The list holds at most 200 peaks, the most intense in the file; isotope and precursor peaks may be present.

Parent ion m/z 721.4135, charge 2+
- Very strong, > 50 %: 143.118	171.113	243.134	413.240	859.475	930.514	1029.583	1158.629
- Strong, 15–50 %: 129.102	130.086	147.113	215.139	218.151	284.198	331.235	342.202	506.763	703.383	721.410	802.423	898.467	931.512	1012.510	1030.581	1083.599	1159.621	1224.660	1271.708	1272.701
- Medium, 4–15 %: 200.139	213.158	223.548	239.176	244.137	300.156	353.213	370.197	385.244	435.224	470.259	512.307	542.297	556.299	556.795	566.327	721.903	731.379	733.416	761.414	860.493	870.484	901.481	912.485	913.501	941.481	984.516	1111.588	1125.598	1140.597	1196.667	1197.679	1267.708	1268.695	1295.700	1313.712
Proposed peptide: unassigned
Precursor neutral mass: 1440.812 Da

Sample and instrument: The protease here was trypsin. The fragments were produced by HCD.